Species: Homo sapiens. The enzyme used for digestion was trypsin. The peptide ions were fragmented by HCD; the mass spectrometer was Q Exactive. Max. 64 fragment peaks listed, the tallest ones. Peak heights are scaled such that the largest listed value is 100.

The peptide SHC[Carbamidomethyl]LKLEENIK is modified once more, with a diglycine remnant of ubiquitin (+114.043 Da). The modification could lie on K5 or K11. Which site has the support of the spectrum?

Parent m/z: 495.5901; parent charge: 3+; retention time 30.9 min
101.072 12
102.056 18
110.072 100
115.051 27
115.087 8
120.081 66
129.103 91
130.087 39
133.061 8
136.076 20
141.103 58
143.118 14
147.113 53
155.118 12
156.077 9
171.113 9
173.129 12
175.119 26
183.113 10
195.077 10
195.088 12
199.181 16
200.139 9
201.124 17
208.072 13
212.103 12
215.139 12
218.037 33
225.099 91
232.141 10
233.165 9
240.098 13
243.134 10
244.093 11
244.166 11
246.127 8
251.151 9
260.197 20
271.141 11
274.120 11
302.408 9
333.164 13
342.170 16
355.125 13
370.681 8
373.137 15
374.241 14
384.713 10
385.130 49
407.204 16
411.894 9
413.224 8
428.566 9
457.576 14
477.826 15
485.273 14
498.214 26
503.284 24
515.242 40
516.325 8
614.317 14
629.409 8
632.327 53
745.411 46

It is K5, and not K11, that fits y1+ at 147.113, y5+ at 632.327 and y6+ at 745.411. The modification is located at K5, i.e. SHC[Carbamidomethyl]LK[GG]LEENIK.

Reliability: 0.99
Peaks accounted for:
110.07,H immonium
225.10,b2+
129.10,y1-H2O+
147.11,y1+
632.33,y5+
385.13,b3+
745.41,y6+
130.09,y1-NH3+
498.21,b4+
503.28,y4+
260.20,y2+
102.06,E immonium
373.14,int. EEN
374.24,y3+
485.27,y4-H2O+
614.32,y5-H2O+
355.13,int. EEN-H2O
370.68,b5++